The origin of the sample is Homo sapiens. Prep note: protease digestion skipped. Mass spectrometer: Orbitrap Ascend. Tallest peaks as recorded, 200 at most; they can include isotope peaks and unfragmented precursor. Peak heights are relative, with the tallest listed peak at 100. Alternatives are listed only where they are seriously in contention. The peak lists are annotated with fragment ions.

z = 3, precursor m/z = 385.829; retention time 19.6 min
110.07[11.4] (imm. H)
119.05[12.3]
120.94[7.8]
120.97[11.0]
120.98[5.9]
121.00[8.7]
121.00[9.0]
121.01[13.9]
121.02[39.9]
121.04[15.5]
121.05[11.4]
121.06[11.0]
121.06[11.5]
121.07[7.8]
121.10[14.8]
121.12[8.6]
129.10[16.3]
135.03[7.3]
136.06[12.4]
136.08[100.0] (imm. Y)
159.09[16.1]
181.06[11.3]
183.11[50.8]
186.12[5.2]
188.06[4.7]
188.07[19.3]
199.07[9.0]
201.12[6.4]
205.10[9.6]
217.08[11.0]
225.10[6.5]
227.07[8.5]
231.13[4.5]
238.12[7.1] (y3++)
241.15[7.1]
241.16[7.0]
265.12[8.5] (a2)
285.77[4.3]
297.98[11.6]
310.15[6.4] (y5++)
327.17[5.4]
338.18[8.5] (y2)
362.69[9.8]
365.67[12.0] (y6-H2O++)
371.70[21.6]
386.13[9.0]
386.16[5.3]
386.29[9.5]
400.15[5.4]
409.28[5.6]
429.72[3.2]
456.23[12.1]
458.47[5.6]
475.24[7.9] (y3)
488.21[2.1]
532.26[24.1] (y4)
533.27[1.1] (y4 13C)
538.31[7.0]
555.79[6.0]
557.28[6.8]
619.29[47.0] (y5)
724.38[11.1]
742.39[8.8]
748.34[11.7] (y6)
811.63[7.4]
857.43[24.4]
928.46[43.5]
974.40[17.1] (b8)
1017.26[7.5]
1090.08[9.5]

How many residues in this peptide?
Peptide length = 9 residues.

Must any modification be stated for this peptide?
Negative.

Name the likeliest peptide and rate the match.
YEDESGHRY, probability 0.99

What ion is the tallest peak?
Assignment for m/z 136.08: imm. Y, i.e. the immonium ion of tyrosine.

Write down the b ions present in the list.
b8.

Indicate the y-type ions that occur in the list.
y2, y3, y4, y5 and y6.

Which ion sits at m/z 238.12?
The signal at m/z 238.12 corresponds to y3++, namely the last 3 residues (HRY), charge 2+.